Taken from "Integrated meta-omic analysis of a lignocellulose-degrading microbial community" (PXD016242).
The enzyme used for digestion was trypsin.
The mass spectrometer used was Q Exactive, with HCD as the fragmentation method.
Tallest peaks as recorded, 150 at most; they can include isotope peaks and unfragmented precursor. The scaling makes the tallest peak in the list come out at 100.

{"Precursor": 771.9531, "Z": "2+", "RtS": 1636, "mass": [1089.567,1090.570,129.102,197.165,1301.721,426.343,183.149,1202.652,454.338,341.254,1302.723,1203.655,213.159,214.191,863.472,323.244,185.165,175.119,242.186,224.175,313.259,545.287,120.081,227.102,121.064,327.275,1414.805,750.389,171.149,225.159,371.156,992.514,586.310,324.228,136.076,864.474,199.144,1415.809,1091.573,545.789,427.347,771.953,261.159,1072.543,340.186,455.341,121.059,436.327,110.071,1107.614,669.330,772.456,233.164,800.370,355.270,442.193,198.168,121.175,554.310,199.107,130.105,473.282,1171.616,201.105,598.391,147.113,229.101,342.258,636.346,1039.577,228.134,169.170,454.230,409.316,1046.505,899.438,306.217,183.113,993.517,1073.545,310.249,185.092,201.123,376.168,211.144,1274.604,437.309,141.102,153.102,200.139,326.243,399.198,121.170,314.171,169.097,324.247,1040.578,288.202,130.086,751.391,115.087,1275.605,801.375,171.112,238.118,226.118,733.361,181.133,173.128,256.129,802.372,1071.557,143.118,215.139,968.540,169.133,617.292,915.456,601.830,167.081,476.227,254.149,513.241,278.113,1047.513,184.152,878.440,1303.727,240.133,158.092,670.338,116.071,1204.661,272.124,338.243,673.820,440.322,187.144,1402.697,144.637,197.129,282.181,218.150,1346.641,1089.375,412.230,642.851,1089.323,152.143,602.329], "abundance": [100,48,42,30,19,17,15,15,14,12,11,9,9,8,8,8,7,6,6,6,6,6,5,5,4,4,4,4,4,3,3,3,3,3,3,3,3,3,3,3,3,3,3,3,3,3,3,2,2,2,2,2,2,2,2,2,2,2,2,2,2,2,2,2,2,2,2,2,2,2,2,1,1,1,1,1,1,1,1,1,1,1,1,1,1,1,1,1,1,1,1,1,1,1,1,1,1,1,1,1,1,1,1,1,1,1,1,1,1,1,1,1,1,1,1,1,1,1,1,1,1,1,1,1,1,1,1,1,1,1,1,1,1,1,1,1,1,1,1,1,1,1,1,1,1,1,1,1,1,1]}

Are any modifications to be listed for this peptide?
No modifications to list.

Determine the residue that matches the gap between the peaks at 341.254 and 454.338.
Taking the difference yields 113.084, in agreement with leucine or isoleucine (L/I), residue mass 113.084.

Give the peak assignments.
mz,ion
175.119,y1 +R
288.202,y2 +L
473.282,y4 +GQ
636.346,y5 +Y
750.389,y6 +N
863.472,y7 +I
992.514,y8 +E
1089.567,y9 +P
545.287,y9++
1202.652,y10 +I
601.830,y10++
1301.721,y11 +V
1414.805,y12 +I
242.186,b2 +KI
341.254,b3 +V
454.338,b4 +I
158.092,y1-NH3
733.361,y6-NH3
1071.557,y9-H2O
1072.543,y9-NH3
642.851,y11-NH3++
224.175,b2-H2O
225.159,b2-NH3
323.244,b3-H2O
324.228,b3-NH3
436.327,b4-H2O
437.309,b4-NH3
214.191,a2
313.259,a3
426.343,a4
771.953,p++
183.149,int IP-CO
185.165,int IV-CO
199.107,int PE-CO
200.139,int IN-CO
211.144,int IP
213.159,int IV
227.102,int PE
228.134,int IN
278.113,int NY
326.243,int IVI
340.186,int IPE
454.230,int PEIN
617.292,int PEINY
136.076,immonium Y
184.152,int IP-CO M+1
324.247,b3-H2O M+1
342.258,b3 M+1
427.347,a4 M+1
455.341,b4 M+1
545.789,y9++ M+1
602.329,y10++ M+1
751.391,y6 M+1
772.456,p++ M+1
864.474,y7 M+1
993.517,y8 M+1
1073.545,y9-NH3 M+1
1090.570,y9 M+1
1091.573,y9 M+2
1203.655,y10 M+1
1204.661,y10 M+2
1302.723,y11 M+1
1303.727,y11 M+2
1415.809,y12 M+1

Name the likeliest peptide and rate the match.
1) KIVIPEINYGQLR (very strong)
Probable second peptide in the scan: KVVISAPSADAPMFVMGVNHDK (3+), giving y1 147.113, y3 399.198, b4 440.322, y4 513.241, b6 598.391, y6 669.330, y7 800.370, y8 899.438, b10 968.540, b11 1039.577, y9 1046.505, y11 1274.604